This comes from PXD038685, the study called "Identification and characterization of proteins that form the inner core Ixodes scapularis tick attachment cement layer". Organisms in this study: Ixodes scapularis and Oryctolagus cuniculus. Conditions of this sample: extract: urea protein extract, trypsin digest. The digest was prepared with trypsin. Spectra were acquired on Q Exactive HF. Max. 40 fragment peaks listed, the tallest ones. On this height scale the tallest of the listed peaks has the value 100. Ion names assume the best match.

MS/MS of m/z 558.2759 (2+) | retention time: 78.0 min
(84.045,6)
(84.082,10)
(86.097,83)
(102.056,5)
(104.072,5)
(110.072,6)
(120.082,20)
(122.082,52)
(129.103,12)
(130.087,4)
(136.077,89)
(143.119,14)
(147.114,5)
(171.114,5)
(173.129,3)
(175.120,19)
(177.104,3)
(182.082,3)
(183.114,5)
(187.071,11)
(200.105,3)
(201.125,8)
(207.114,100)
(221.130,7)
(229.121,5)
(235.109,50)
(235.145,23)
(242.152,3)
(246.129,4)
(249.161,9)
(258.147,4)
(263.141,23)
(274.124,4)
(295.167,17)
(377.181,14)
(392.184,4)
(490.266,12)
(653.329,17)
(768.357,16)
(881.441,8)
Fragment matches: {"175.120": "y1 +R", "377.181": "y3 +SD", "490.266": "y4 +L", "653.329": "y5 +Y", "768.357": "y6 +D", "881.441": "y7 +I", "235.109": "b2 +AY", "207.114": "a2", "173.129": "int(LS-CO)", "183.114": "int(LS-H2O)", "201.125": "int(LS)", "229.121": "int(ID)", "392.184": "int(YID)", "86.097": "Imm-L/I", "136.077": "Imm-Y"}
Ranking:
1. AYIDYLSDR [99%]
Modifications: none; Elemental formula: C50H74N12O17; Mass error: +6.9 ppm; Intensity explained: 63%; Observed mass: 1114.537 Da; Residues the ladder does not order: A1-Y2, S7-D8